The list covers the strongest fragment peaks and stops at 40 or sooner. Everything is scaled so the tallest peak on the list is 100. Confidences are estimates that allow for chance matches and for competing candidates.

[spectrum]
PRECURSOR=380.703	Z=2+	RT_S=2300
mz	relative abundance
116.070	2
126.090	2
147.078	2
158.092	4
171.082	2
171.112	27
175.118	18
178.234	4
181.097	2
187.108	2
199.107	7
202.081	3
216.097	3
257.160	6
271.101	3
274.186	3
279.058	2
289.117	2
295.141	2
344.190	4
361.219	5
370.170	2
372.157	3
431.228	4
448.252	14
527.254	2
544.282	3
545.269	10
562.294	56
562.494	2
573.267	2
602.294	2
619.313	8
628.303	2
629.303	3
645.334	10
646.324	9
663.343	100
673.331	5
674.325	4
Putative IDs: {"PTNSSVR": "high, 99%"}
Monoisotopic mass: 759.3875 Da | Bonds covered: 6 of 6 | Neutral mass: 759.391 Da | Specificity: one end was not made by the enzyme | Order taken from the database: none
Peaks accounted for:
  175.118 y1
  274.186 y2
  361.219 y3
  448.252 y4
  562.294 y5
  663.343 y6
  199.107 b2
  158.092 y1-NH3
  257.160 y2-NH3
  344.190 y3-NH3
  431.228 y4-NH3
  544.282 y5-H2O
  545.269 y5-NH3
  645.334 y6-H2O
  646.324 y6-NH3
  181.097 b2-H2O
  295.141 b3-H2O
  171.112 a2
  187.108 internal SV
  202.081 internal NS
  216.097 internal TN

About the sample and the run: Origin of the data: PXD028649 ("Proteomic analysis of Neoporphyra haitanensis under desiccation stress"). Species of origin: Pyropia haitanensis. The sample: material: thalli; treatment: hydrated (control). Protein cleavage by trypsin. The mass spectrometer used was Orbitrap Fusion Lumos, with HCD as the fragmentation method.